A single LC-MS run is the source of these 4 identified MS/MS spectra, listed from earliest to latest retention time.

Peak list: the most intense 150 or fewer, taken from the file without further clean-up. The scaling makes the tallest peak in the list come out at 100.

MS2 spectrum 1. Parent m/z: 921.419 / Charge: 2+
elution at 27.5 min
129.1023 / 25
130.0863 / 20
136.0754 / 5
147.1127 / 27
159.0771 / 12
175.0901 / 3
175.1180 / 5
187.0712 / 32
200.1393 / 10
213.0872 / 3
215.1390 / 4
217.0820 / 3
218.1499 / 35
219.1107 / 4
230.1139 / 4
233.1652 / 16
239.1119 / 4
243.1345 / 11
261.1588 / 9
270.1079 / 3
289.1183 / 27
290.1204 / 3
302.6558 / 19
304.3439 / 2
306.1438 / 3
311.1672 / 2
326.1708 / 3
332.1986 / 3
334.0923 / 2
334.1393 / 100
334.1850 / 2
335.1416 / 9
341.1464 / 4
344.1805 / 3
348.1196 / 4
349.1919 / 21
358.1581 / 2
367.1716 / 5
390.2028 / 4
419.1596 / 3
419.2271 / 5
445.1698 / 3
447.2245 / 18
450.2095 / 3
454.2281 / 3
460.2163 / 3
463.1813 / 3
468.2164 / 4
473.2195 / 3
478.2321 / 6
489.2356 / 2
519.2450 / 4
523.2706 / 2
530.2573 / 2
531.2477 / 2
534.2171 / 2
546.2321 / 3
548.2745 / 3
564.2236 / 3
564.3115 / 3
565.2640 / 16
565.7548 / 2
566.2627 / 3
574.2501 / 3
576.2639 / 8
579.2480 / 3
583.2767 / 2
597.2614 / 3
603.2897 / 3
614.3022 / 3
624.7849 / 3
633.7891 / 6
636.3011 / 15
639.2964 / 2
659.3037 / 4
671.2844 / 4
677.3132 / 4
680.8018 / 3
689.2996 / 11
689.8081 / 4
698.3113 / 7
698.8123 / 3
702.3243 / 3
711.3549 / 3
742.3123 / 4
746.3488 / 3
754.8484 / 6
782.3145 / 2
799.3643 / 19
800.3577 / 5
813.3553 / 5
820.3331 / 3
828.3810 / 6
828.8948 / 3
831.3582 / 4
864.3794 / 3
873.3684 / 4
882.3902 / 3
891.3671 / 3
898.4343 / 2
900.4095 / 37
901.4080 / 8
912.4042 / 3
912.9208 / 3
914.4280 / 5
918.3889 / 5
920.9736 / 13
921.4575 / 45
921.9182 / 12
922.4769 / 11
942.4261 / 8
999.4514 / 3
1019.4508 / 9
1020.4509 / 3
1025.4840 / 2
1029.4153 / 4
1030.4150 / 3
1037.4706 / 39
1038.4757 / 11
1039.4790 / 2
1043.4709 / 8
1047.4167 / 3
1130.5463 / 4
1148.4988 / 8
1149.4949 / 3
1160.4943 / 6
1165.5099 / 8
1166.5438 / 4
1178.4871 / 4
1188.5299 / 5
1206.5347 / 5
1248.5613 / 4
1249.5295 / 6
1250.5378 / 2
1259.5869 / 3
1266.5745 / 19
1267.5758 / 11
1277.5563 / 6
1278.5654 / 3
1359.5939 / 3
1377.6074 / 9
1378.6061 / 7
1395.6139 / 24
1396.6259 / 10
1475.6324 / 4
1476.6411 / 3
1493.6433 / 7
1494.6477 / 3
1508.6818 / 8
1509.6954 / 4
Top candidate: DAFIETQHTYASEMAK
Certainty: 99%
Explained peaks:
129.10	y1-18
130.09	y1-17
136.08	Imm-Y
147.11	y1
159.08	a2
187.07	b2
200.14	y2-18
215.14	internal IE-28
217.08	internal SE
218.15	y2
219.11	internal AF
230.11	internal TQ
233.17	internal FI-28
239.11	internal HT
243.13	internal IE
261.16	internal FI
306.14	a3
326.17	internal IET-18
332.20	internal AFI
334.14	b3
335.14	b3 13C
344.18	internal IET
348.12	internal SEM
349.19	y3
367.17	internal TQH
390.20	internal FIE
419.16	internal ASEM
419.23	a4
447.22	b4
460.22	y4-18
468.22	internal TQHT
478.23	y4
519.25	y9^2+
565.26	y5
566.26	y5 13C
576.26	b5
583.28	y10^2+
624.78	y11-18^2+
633.79	y11^2+
636.30	y6
639.30	b11^2+
659.30	b6-18
677.31	b6
689.30	y12-18^2+
698.31	y12^2+
698.81	y12^2+ 13C
746.35	y13-17^2+
754.85	y13^2+
799.36	y7
828.38	y14^2+
882.39	y8-18
900.41	y8
901.41	y8 13C
912.40	precursor-18^2+
912.92	precursor-17^2+
914.43	a8
942.43	b8
1019.45	y9-18
1020.45	y9-18 13C
1037.47	y9
1038.48	y9 13C
1039.48	y9 13C2
1043.47	b9
1148.50	y10-17
1149.49	y10-17 13C
1165.51	y10
1188.53	b10-18
1206.53	b10
1248.56	y11-18
1249.53	y11-17
1250.54	y11-17 13C
1266.57	y11
1267.58	y11 13C
1277.56	b11
1278.57	b11 13C
1377.61	y12-18
1378.61	y12-18 13C
1395.61	y12
1396.63	y12 13C
1475.63	b13-18
1476.64	b13-18 13C
1493.64	b13
1494.65	b13 13C
1508.68	y13
1509.70	y13 13C

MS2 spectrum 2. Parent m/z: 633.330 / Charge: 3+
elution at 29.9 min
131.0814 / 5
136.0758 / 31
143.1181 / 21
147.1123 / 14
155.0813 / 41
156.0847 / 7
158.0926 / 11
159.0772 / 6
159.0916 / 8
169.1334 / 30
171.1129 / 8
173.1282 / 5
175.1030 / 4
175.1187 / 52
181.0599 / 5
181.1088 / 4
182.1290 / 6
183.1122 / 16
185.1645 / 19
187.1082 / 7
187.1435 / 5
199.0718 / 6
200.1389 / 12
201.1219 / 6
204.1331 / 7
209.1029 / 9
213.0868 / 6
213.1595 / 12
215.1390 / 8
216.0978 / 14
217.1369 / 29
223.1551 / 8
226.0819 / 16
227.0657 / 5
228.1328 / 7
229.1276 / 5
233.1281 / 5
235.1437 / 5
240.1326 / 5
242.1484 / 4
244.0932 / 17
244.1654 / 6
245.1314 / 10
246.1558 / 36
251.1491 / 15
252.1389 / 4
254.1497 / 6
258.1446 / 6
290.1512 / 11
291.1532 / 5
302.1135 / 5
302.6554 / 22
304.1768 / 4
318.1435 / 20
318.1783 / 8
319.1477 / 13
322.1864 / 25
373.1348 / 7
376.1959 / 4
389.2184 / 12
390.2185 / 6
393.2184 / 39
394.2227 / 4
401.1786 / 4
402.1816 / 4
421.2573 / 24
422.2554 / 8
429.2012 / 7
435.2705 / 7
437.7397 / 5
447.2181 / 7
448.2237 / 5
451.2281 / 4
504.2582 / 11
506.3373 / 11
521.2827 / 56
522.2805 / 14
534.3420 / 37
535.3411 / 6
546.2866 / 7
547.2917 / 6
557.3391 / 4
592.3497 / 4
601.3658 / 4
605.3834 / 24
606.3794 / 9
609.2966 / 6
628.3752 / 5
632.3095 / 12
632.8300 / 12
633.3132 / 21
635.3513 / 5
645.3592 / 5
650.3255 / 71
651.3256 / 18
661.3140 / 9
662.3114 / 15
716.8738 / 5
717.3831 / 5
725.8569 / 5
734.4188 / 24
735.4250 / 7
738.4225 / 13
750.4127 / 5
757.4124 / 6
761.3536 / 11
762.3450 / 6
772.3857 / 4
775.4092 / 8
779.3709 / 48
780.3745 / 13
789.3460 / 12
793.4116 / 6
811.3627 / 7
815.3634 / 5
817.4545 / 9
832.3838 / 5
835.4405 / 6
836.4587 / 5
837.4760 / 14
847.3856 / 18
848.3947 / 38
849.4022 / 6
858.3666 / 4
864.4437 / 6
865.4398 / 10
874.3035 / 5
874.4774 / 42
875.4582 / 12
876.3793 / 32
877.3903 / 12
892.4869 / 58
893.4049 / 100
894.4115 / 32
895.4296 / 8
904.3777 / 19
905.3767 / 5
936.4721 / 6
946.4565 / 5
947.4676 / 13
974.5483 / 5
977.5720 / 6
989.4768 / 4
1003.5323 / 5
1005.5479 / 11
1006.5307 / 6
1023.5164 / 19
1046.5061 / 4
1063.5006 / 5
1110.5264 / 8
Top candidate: VLAHLAETGINEEQFAR
Certainty: 99%
Explained peaks:
131.08	internal TG-28
143.12	internal GI-28
158.09	y1-17
159.08	internal TG
171.11	internal GI
175.12	y1
181.11	internal AH-28
185.16	a2
200.14	internal IN-28
209.10	internal AH
213.16	b2
216.10	internal NE-28
223.16	internal HL-28
226.08	internal NE-18
228.13	internal IN
229.13	y2-17
244.09	internal NE
246.16	y2
251.15	internal HL
322.19	internal LAH
373.13	internal NEE
376.20	y3-17
393.22	y3
394.22	y3 13C
421.26	b4
435.27	internal LAHL
437.74	b9-18^2+
447.22	y7^2+
451.23	internal HLAE
504.26	y4-17
521.28	y4
534.34	b5
535.34	b5 13C
605.38	b6
650.33	y5
651.33	y5 13C
734.42	b7
735.43	b7 13C
761.35	y6-18
762.35	y6-17
779.37	y6
780.37	y6 13C
817.45	b8-18
874.48	b9-18
876.38	y7-17
877.39	y7-17 13C
892.49	b9
893.40	y7
894.41	y7 13C
989.48	y8-17
1046.51	y9-17
1063.50	y9
Apparently also in the isolation window: GPYVWDVEGNK/2 at m/z 632.30, with y1 147.11, b2 155.08, b3 318.14, y3 318.18, y5 546.29, y6 661.31, y8 946.46

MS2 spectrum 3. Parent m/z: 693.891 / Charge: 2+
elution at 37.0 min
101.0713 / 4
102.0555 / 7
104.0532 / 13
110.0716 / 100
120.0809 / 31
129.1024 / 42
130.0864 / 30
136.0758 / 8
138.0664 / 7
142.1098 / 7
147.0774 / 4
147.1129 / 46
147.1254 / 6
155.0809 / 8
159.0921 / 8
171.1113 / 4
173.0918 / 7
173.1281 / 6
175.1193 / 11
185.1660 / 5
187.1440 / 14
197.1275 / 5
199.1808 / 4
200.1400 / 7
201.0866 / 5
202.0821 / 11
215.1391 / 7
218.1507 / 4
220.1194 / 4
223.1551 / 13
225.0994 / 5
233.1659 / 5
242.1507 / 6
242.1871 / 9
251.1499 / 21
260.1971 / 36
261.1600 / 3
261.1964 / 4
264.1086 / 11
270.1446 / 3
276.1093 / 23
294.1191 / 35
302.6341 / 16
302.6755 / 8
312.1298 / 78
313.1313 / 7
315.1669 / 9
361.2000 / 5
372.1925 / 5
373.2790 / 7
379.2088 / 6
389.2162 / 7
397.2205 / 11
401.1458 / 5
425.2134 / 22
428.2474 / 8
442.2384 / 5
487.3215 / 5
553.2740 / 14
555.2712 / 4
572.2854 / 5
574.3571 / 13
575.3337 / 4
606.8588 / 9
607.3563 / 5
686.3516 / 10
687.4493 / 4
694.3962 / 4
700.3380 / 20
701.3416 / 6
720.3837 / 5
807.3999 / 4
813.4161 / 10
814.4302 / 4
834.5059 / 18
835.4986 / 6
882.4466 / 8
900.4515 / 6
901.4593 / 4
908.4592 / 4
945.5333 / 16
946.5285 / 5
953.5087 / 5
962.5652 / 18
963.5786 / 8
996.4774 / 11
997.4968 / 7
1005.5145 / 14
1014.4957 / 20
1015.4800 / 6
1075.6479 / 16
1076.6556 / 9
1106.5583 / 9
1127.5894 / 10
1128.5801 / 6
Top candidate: SSHLQFLSNILK
Certainty: 99%
Explained peaks:
101.07	Imm-Q
110.07	Imm-H
120.08	Imm-F
129.10	y1-18
130.09	y1-17
147.08	a2
147.11	y1
202.08	internal SN
223.16	internal HL-28
225.10	internal SH
233.17	internal FL-28
242.15	internal LQ
242.19	y2-18
251.15	internal HL
260.20	y2
261.16	internal FL
294.12	b3-18
312.13	b3
313.13	b3 13C
315.17	internal LSN
373.28	y3
379.21	internal HLQ
389.22	internal LQF
397.22	a4
425.21	b4
428.25	internal LSNI
487.32	y4
553.27	b5
574.36	y5
606.86	y10^2+
607.36	y10^2+ 13C
687.45	y6
700.34	b6
701.34	b6 13C
813.42	b7
834.51	y7
882.45	b8-18
900.45	b8
901.46	b8 13C
945.53	y8-17
946.53	y8-17 13C
962.57	y8
996.48	b9-18
1014.50	b9
1075.65	y9
1076.66	y9 13C
1127.59	b10

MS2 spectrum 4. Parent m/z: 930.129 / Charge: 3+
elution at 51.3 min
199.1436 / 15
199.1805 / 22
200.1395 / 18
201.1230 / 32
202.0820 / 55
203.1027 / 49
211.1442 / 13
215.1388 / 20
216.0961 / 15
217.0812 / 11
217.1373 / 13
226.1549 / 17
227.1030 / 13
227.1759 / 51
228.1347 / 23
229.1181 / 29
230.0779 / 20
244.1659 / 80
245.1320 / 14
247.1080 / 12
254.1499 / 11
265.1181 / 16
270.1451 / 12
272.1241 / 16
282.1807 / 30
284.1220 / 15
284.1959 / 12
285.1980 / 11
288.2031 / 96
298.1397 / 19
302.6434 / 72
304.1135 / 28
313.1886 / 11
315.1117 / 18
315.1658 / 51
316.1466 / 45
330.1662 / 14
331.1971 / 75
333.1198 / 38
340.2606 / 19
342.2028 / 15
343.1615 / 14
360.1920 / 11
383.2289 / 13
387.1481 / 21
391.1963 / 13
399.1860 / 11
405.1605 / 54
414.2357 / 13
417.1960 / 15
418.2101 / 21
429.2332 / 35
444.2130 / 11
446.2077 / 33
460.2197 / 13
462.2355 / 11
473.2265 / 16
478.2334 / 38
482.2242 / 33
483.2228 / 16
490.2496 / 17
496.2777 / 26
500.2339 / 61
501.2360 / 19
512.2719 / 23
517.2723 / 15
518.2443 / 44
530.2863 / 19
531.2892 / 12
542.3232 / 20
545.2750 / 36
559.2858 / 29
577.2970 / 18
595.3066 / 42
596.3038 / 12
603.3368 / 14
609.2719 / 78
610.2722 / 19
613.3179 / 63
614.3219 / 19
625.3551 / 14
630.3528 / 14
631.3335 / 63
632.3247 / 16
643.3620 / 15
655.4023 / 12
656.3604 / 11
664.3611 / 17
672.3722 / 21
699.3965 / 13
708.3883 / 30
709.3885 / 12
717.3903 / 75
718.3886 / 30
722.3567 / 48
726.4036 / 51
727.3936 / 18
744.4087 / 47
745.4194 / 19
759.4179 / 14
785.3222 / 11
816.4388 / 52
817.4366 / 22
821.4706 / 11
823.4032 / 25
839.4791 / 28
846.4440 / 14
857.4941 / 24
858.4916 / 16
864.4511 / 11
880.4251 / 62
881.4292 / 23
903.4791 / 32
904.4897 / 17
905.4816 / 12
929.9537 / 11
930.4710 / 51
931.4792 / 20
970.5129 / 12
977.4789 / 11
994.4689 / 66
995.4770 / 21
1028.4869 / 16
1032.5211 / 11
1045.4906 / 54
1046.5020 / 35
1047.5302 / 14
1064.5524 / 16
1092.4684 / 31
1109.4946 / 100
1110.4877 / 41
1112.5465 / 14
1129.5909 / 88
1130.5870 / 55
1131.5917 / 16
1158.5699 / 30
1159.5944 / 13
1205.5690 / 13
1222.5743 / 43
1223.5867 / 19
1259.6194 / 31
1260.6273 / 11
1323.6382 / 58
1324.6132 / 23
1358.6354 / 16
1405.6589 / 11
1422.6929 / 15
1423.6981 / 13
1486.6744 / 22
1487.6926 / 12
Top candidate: TTSDLLLLMSNLYTLDNGTIMM[Oxidation]SPK
Certainty: 98%
Explained peaks:
203.10	b2
226.15	y2-18
244.17	y2
272.12	b3-18
304.11	internal TSD
313.19	y3-18
315.11	internal MSN-18
315.17	internal SNL
330.17	internal TLD
331.20	y3
333.12	internal MSN
340.26	internal LLL
342.20	internal DLL
343.16	internal LDN
387.15	b4-18
391.20	internal NLY
405.16	b4
417.20	internal TSDL
429.23	internal SDLL
446.21	internal LMSN
460.22	y4-18
478.23	y4
490.25	a5
500.23	b5-18
501.24	b5-18 13C
518.24	b5
545.28	y5-64
603.34	a6
609.27	y5
610.27	y5 13C
613.32	b6-18
614.32	b6-18 13C
631.33	b6
722.36	y6
726.40	b7-18
744.41	b7
823.40	y7
839.48	b8-18
857.49	b8
858.49	b8 13C
880.43	y8
881.43	y8 13C
930.47	y9-64
931.48	y9-64 13C
994.47	y9
995.48	y9 13C
1045.49	y10-64
1046.50	y10-64 13C
1092.47	y10-17
1109.49	y10
1222.57	y11
1223.59	y11 13C
1259.62	y12-64
1260.63	y12-64 13C
1323.64	y12
1422.69	y13-64
1423.70	y13-64 13C
1486.67	y13
Apparently also in the isolation window: VVSQYSSILSPIAVDSVLAVTDLNDPESVSLNDIR/4 at m/z 929.74, with b2 199.14, y2 288.20, b4 414.24, y4 517.27, b5 577.30, y5 630.35, y6 717.39

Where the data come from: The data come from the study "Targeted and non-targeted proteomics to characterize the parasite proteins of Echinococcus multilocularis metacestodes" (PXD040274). Biological source: Echinococcus multilocularis. Sample conditions: material: metacestode vesicle tissue; method: nanoLC C18, Q Exactive, data-dependent label-free. The protein sample was treated with trypsin for digestion. Fragmented using HCD.